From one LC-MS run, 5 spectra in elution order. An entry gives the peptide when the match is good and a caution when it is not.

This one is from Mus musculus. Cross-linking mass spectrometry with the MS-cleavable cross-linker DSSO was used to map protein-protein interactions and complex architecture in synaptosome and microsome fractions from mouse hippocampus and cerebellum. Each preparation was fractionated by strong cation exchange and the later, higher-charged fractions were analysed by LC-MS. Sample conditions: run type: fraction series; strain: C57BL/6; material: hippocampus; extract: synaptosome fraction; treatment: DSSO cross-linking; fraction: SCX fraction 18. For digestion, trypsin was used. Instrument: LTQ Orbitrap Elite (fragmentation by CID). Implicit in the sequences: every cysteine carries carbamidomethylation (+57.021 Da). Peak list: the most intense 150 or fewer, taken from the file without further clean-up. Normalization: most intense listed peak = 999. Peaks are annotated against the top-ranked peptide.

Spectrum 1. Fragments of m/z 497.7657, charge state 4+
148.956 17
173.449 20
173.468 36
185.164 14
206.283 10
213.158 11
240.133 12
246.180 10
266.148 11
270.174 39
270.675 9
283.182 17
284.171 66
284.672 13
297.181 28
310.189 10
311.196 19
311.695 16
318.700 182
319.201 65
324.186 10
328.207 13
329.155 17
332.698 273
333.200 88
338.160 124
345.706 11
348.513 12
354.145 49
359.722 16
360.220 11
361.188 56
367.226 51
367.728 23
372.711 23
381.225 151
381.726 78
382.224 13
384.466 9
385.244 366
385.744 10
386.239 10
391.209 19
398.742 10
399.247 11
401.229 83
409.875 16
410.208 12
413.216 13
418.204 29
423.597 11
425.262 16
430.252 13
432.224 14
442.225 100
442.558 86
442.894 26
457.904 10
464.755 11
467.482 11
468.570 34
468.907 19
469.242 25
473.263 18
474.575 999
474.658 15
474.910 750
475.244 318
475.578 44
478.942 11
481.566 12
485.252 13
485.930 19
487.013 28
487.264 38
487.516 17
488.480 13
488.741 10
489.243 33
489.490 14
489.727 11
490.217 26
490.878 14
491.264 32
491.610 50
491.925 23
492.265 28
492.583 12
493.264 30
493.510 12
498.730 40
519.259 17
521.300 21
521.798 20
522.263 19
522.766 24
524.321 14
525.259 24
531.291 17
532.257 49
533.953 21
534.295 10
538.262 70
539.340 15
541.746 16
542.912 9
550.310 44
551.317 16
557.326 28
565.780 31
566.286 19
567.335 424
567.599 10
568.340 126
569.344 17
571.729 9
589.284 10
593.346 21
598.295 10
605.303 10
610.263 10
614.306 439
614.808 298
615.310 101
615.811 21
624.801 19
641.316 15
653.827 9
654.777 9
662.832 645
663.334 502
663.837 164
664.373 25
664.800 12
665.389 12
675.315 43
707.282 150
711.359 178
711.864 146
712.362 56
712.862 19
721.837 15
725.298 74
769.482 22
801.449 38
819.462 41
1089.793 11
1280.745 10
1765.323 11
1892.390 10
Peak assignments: y9++ 522.263; y9+++ 348.513; y10++ 565.780; y11++ 614.306; y11+++ 409.875; y12++ 662.832; y12+++ 442.225; y13++ 711.359; y13+++ 474.575; b2 328.207; b3 425.262; b5 567.335; b5++ 284.171; b6++ 332.698; b7++ 381.225; b9++ 473.263; y12-H2O++ 653.827; b5-NH3 550.310; b6-NH3++ 324.186; b7-NH3++ 372.711; b9-NH3++ 464.755; a5 539.340; precursor-H2O++++ 493.264; precursor-NH3++++ 493.510; PAA internal 240.133; APP internal 266.148; PAAPPP internal 531.291; b5++ 13C 284.672; b6++ 13C 333.200; b7++ 13C 381.726; b7++ 13C2 382.224; y11+++ 13C 410.208; y12+++ 13C 442.558; y12+++ 13C2 442.894; y13+++ 13C 474.910; y13+++ 13C2 475.244; y13+++ 13C3 475.578; y9++ 13C 522.766; b5-NH3 13C 551.317; y10++ 13C 566.286; b5 13C 568.340; b5 13C2 569.344; y11++ 13C 614.808; y11++ 13C2 615.310; y11++ 13C3 615.811; y12++ 13C 663.334; y12++ 13C2 663.837; y13++ 13C 711.864; y13++ 13C2 712.362; y13++ 13C3 712.862
Candidate peptides: {"[Carbamyl]-RKPAAPPPSPAAREEQSR": "30%"}
Neutral mass: 1987.034 Da

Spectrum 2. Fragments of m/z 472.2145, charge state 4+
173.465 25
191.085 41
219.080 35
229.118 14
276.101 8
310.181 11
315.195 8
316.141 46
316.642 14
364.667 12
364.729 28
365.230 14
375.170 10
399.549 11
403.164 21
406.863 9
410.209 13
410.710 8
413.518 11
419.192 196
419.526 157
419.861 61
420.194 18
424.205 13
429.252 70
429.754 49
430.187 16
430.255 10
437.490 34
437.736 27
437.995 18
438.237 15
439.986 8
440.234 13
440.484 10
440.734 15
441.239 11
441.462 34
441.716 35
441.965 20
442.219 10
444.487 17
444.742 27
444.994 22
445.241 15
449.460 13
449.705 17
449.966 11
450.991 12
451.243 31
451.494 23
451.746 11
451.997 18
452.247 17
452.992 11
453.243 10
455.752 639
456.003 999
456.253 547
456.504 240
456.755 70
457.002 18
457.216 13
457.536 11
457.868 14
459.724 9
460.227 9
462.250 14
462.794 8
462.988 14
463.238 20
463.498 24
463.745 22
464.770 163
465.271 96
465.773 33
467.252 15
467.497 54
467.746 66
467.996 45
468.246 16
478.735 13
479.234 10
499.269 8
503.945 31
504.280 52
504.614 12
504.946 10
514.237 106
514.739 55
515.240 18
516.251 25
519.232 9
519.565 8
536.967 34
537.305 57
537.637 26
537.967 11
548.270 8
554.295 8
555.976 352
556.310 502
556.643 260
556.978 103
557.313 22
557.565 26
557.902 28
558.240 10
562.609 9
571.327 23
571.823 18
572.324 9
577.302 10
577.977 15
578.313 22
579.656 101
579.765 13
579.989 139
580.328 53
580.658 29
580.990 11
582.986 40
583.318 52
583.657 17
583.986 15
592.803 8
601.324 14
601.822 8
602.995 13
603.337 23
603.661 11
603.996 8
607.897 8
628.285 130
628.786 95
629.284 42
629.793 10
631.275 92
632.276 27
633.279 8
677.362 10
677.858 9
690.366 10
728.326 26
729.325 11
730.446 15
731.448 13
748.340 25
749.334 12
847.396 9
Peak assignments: y7++ 457.216; y8++ 514.237; y10++ 628.285; y10+++ 419.192; y11+++ 457.536; b4 403.164; b5 516.251; b6 631.275; b7 728.326; a4 375.170; precursor+++ 629.284; y10+++ 13C 419.526; y10+++ 13C2 419.861; y10+++ 13C3 420.194; y11+++ 13C 457.868; y8++ 13C 514.739; y8++ 13C2 515.240; y10++ 13C 628.786; b6 13C 632.276; b6 13C2 633.279; b7 13C 729.325
Candidate peptides: {"MAAEIDPMNSDVYHHR": "45%"}
Neutral mass: 1884.829 Da

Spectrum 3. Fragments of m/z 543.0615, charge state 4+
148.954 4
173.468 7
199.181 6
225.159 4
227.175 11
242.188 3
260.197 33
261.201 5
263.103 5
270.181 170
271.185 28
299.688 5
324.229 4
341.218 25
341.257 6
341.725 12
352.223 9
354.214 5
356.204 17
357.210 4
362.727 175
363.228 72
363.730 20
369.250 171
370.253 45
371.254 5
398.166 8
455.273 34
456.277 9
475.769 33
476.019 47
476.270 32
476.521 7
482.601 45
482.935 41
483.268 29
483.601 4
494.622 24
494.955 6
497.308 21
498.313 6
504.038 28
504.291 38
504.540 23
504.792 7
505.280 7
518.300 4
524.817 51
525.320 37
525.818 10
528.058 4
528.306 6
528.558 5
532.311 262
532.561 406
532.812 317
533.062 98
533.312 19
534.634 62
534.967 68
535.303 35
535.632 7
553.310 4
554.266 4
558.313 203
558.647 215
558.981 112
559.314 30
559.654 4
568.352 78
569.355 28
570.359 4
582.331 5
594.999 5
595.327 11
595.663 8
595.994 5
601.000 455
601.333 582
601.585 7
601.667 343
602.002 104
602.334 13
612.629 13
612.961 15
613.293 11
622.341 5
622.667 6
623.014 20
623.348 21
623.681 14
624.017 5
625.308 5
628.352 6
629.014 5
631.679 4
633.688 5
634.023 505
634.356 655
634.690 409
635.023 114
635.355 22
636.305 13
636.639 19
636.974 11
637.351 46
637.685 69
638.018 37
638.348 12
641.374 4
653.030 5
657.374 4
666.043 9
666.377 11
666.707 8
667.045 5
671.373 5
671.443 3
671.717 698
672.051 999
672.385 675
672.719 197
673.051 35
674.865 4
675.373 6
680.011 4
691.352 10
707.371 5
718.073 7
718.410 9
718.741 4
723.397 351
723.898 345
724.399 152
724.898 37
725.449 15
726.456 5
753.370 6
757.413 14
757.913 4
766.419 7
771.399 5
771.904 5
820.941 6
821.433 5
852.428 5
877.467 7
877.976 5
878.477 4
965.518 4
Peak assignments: y2 260.197; y9++ 524.817; y10++ 582.331; y12++ 674.865; y13++ 723.397; y13+++ 482.601; y14+++ 534.634; y15+++ 558.313; y16+++ 601.000; y17+++ 634.023; y17++++ 475.769; y18+++ 671.717; y18++++ 504.038; b2 270.181; b3 369.250; b4 497.308; b6++ 362.727; b17+++ 637.351; b6-NH3++ 354.214; a2 242.188; a3 341.257; LVQ internal 341.218; QAR internal 356.204; PGQD internal 398.166; VQAR internal 455.273; y2 13C 261.201; b2 13C 271.185; QAR internal 13C 357.210; b6++ 13C 363.228; b6++ 13C2 363.730; b3 13C 370.253; b3 13C2 371.254; VQAR internal 13C 456.277; y17++++ 13C 476.019; y17++++ 13C2 476.270; y17++++ 13C3 476.521; y13+++ 13C 482.935; y13+++ 13C2 483.268; y13+++ 13C3 483.601; b4 13C 498.313; y18++++ 13C 504.291; y18++++ 13C2 504.540; y18++++ 13C3 504.792; y9++ 13C 525.320; y9++ 13C2 525.818; y14+++ 13C 534.967; y14+++ 13C2 535.303; y14+++ 13C3 535.632; y15+++ 13C 558.647; y15+++ 13C2 558.981; y15+++ 13C3 559.314; y16+++ 13C 601.333; y16+++ 13C2 601.667; y16+++ 13C3 602.002; y17+++ 13C 634.356; y17+++ 13C2 634.690; y17+++ 13C3 635.023; b17+++ 13C 637.685; b17+++ 13C2 638.018; b17+++ 13C3 638.348; y18+++ 13C 672.051; y18+++ 13C2 672.385; y18+++ 13C3 672.719; y12++ 13C 675.373; y13++ 13C 723.898; y13++ 13C2 724.399; y13++ 13C3 724.898
Candidate peptides: {"[Carbamyl]-ILVQARPGQDIRPIGHDIK": "40%"}
Neutral mass: 2168.217 Da

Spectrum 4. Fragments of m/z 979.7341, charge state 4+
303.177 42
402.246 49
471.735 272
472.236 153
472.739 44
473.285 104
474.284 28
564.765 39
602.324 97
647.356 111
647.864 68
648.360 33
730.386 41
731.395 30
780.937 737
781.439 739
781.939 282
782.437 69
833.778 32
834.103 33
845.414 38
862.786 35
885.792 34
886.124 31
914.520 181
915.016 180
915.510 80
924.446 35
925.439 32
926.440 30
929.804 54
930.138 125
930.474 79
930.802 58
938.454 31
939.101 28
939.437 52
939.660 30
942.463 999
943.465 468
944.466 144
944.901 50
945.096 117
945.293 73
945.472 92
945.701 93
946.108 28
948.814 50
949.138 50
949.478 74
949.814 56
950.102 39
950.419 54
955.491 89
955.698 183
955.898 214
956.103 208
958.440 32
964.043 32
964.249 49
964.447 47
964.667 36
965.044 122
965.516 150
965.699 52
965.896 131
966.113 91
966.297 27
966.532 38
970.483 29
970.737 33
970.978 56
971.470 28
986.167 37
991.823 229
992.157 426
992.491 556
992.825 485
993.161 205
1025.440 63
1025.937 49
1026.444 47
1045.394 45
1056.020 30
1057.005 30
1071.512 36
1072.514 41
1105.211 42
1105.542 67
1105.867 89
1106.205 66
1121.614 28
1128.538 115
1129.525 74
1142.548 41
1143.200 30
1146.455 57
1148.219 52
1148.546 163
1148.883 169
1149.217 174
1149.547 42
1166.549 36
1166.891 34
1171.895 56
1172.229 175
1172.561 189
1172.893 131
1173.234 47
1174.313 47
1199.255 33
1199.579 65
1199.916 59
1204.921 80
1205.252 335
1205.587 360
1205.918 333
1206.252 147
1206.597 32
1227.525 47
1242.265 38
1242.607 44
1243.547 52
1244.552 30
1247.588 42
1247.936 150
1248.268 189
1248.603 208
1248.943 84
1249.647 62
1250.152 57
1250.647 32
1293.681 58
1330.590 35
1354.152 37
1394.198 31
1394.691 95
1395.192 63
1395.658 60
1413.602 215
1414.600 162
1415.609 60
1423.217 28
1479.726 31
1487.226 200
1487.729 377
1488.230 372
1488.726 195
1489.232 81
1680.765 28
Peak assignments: y2 303.177; y3 402.246; y4 473.285; y5 602.324; y6 730.386; y7 845.414; y8 942.463; y8++ 471.735; y9 1071.512; y10 1128.538; y10++ 564.765; y11 1243.547; y12 1330.590; y21++ 1129.525; b12++ 647.356; b15++ 780.937; b18++ 914.520; b19++ 965.044; b24++ 1249.647; b27++ 1394.198; b27+++ 929.804; b28+++ 948.814; b29++ 1487.226; b29+++ 991.823; b32+++ 1105.211; b33+++ 1148.219; b34+++ 1171.895; b35+++ 1204.921; b36+++ 1247.588; y8-H2O 924.446; y8++ 13C 472.236; y8++ 13C2 472.739; y4 13C 474.284; y6 13C 731.395; b15++ 13C 781.439; b15++ 13C2 781.939; b15++ 13C3 782.437; b18++ 13C 915.016; b18++ 13C2 915.510; b27+++ 13C 930.138; b27+++ 13C2 930.474; b27+++ 13C3 930.802; y8 13C 943.465; y8 13C2 944.466; b29+++ 13C 992.157; b29+++ 13C2 992.491; b29+++ 13C3 992.825; y9 13C 1072.514; b32+++ 13C 1105.542; b33+++ 13C 1148.546; b33+++ 13C2 1148.883; b33+++ 13C3 1149.217; b34+++ 13C 1172.229; b34+++ 13C2 1172.561; b34+++ 13C3 1172.893; b35+++ 13C 1205.252; b35+++ 13C2 1205.587; b35+++ 13C3 1205.918; y11 13C 1244.552; b24++ 13C 1250.152; b24++ 13C2 1250.647; b27++ 13C 1394.691; b27++ 13C2 1395.192; b29++ 13C 1487.729; b29++ 13C2 1488.230; b29++ 13C3 1488.726
Candidate peptides: {"RPRGPSPLVTMTPAVPAVTPVDEESSDGEPDQEAVQR selected as M+1": "99%"}
Mods: none
Neutral mass: 3914.907 Da (M+1 peak)
Stretches of unproven order: R1-T12, P13-V15, A17-V18, P20-E24

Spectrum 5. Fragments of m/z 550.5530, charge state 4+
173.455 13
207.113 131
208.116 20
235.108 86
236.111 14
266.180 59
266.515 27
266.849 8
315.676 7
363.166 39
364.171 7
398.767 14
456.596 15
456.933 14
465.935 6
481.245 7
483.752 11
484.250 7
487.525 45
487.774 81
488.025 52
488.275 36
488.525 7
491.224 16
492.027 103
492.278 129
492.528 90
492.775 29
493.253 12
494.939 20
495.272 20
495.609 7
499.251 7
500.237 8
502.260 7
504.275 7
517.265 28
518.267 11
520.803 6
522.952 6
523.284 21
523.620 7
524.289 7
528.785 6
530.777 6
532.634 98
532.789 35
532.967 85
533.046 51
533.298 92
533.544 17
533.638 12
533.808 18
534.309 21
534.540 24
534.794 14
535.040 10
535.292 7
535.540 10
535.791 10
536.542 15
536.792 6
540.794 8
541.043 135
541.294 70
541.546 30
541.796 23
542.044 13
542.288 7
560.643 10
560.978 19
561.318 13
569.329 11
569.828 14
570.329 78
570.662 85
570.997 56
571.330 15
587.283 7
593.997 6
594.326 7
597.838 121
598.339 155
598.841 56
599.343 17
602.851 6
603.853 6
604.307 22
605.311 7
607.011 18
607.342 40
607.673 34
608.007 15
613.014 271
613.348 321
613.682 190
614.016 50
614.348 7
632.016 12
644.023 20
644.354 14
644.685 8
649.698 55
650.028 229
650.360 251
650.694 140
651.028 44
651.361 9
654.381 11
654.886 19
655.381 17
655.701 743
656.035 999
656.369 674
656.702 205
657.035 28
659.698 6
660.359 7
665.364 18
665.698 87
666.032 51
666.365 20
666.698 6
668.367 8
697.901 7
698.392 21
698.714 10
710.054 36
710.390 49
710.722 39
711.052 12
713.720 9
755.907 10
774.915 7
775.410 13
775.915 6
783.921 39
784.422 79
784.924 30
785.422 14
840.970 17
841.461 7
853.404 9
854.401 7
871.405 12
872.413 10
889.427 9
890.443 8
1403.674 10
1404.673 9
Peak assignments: y6++ 398.767; y6+++ 266.180; y8++ 520.803; y11+++ 456.596; y12+++ 494.939; y13+++ 532.634; y14+++ 570.329; y15+++ 613.014; y16+++ 655.701; y16++++ 492.027; y17+++ 710.054; b2 235.108; b3 363.166; b4 491.224; b5 604.307; b12 1403.674; b5-NH3 587.283; a2 207.113; a2 13C 208.116; b2 13C 236.111; y6+++ 13C 266.515; y6+++ 13C2 266.849; b3 13C 364.171; y11+++ 13C 456.933; y16++++ 13C 492.278; y16++++ 13C2 492.528; y16++++ 13C3 492.775; y12+++ 13C 495.272; y12+++ 13C2 495.609; y13+++ 13C 532.967; y13+++ 13C2 533.298; y13+++ 13C3 533.638; y14+++ 13C 570.662; y14+++ 13C2 570.997; y14+++ 13C3 571.330; b5 13C 605.311; y15+++ 13C 613.348; y15+++ 13C2 613.682; y15+++ 13C3 614.016; y16+++ 13C 656.035; y16+++ 13C2 656.369; y16+++ 13C3 656.702; y17+++ 13C 710.390; y17+++ 13C2 710.722; y17+++ 13C3 711.052; b12 13C 1404.673
Candidate peptides: {"AYQQILDVLDEN[Deamidated]RRPVLR": "40%"}
Neutral mass: 2198.183 Da